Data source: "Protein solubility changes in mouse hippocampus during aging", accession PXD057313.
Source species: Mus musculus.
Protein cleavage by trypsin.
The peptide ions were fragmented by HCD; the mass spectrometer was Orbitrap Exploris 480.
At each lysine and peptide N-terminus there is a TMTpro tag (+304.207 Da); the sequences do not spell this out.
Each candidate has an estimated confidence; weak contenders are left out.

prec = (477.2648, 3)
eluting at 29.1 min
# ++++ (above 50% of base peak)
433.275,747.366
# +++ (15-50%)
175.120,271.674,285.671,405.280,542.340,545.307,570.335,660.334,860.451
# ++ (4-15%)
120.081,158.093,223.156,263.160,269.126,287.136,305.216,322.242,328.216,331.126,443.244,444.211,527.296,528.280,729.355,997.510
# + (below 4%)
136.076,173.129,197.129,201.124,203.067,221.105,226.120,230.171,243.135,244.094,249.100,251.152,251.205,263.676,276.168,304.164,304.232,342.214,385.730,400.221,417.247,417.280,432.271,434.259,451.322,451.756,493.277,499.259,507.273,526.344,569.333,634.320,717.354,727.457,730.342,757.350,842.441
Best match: QHISDQLER
Conf.: very strong
Modified residues: only the fixed ones
Formula: C54[13C]7H101N17[15N]2O20
Error: +5.6 ppm
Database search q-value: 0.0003
Protein: Protein unc-80 homolog (Unc80, Q8BLN6)
Position in protein: 2942-2950
Taxon: Mus musculus
Measured neutral mass: 1428.773 Da
Order taken from the database: none
Fragment matches: 175.120 (y1+), 304.164 (y2+), 417.247 (y3+), 545.307 (y4+), 660.334 (y5+), 747.366 (y6+), 860.451 (y7+), 997.510 (y8+), 499.259 (y8++), 433.275 (b1+), 570.335 (b2+), 285.671 (b2++), 342.214 (b3++), 385.730 (b4++), 443.244 (b5++), 507.273 (b6++), 158.093 (y1-NH3+), 287.136 (y2-NH3+), 400.221 (y3-NH3+), 527.296 (y4-H2O+), 528.280 (y4-NH3+), 729.355 (y6-H2O+), 730.342 (y6-NH3+), 842.441 (y7-H2O+), 405.280 (a1+), 542.340 (a2+), 173.129 (int. IS-CO), 201.124 (int. IS), 203.067 (int. SD), 223.156 (int. HI-CO), 243.135 (int. LE), 244.094 (int. DQ), 251.152 (int. HI), 331.126 (int. SDQ), 444.211 (int. ISDQ), 305.216 (whole tag)